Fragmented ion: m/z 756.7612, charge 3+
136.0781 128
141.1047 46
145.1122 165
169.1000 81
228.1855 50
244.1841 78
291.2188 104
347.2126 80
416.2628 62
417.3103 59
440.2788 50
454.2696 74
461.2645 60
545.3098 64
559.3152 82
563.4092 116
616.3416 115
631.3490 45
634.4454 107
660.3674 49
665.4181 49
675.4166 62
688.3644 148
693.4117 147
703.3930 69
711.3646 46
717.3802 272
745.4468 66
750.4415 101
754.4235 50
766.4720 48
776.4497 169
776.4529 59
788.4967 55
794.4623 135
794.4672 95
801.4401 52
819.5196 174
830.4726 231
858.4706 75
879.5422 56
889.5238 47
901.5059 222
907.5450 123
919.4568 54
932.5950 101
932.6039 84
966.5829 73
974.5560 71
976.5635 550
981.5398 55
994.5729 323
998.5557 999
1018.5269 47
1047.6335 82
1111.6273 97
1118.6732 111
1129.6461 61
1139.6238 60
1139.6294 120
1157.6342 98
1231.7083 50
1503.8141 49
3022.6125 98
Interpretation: [+144.1021]-K[+144.1021]FETLSYLPALTAEQIR
How sure: 99%
Modifications: an iTRAQ 4-plex tag on the N-terminus and an iTRAQ 4-plex tag on K1 | Chemical formula: C99[13C]6H170N24[15N]2O29 | Theoretical neutral mass: 2267.2769 Da | Precursor error: -6.7 ppm | Explained intensity: 59% | Bond coverage: 13 of 16 | Taxon: Acidithiobacillus ferrooxidans | Order taken from the database: F2-E3, Q15-R17
Assigned peaks:
136.0781 128 immonium Y
141.1047 46 n/a
145.1122 165 n/a
169.1000 81 n/a
228.1855 50 n/a
244.1841 78 n/a
291.2188 104 n/a
347.2126 80 b3++
416.2628 62 y3
417.3103 59 b1
440.2788 50 n/a
454.2696 74 b5++
461.2645 60 n/a
545.3098 64 y4
559.3152 82 n/a
563.4092 116 n/a
616.3416 115 y5
631.3490 45 n/a
634.4454 107 n/a
660.3674 49 n/a
665.4181 49 a3
675.4166 62 b3-H2O
688.3644 148 n/a
693.4117 147 b3
703.3930 69 n/a
711.3646 46 n/a
717.3802 272 y6
745.4468 66 n/a
750.4415 101 n/a
754.4235 50 n/a
766.4720 48 a4
776.4497 169 n/a
776.4529 59 b11++
788.4967 55 n/a
794.4623 135 n/a
794.4672 95 b4
801.4401 52 n/a
819.5196 174 n/a
830.4726 231 y7
858.4706 75 n/a
879.5422 56 n/a
889.5238 47 b5-H2O
901.5059 222 y8
907.5450 123 b5
919.4568 54 n/a
932.5950 101 n/a
932.6039 84 n/a
966.5829 73 a6
974.5560 71 n/a
976.5635 550 b6-H2O
981.5398 55 y9-NH3
994.5729 323 b6
998.5557 999 y9
1018.5269 47 n/a
1047.6335 82 n/a
1111.6273 97 y10
1118.6732 111 n/a
1129.6461 61 a7
1139.6238 60 n/a
1139.6294 120 b7-H2O
1157.6342 98 b7
1231.7083 50 n/a
1503.8141 49 n/a
3022.6125 98 n/a

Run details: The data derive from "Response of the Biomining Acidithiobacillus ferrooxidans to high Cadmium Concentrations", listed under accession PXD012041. Organism of origin: Acidithiobacillus ferrooxidans ATCC 53993. Experimental condition: strain: ATCC 53993; material: cells; itraq mix: control (114), adapted to 100 mM CdSO4 (115), 60 min shock in 75 mM CdSO4 (116). The proteins underwent trypsin digestion. Acquisition instrument: TripleTOF 5600.